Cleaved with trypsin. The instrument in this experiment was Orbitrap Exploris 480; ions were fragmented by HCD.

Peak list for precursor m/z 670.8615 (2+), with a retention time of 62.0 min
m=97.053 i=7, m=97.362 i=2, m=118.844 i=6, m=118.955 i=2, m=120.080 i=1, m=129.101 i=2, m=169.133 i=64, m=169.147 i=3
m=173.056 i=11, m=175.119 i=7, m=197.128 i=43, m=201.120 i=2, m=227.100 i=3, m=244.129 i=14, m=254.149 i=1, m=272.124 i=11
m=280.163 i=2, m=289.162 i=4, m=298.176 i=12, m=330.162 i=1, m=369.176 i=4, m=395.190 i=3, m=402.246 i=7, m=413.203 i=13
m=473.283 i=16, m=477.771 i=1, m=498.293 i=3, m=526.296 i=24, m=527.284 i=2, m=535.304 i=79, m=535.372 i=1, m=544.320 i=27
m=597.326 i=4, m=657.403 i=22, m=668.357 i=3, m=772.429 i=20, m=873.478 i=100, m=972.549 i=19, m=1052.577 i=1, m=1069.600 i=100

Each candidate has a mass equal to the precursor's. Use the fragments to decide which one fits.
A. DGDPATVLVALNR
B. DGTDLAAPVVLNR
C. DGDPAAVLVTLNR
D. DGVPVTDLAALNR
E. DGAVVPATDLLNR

Candidate D: DGVPVTDLAALNR.

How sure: 0.99
What each peak is:
169.13 → internal VP-CO
173.06 → b2
175.12 → y1
197.13 → internal VP
244.13 → a3
254.15 → internal GVP
272.12 → b3
280.16 → internal PVT-H2O
289.16 → y2
298.18 → internal PVT
369.18 → b4
402.25 → y3
413.20 → internal PVTD
473.28 → y4
477.77 → y9-H2O^2
526.30 → y10-H2O^2
535.30 → y10^2
544.32 → y5
597.33 → internal PVTDLA
657.40 → y6
772.43 → y7
873.48 → y8
972.55 → y9
1069.60 → y10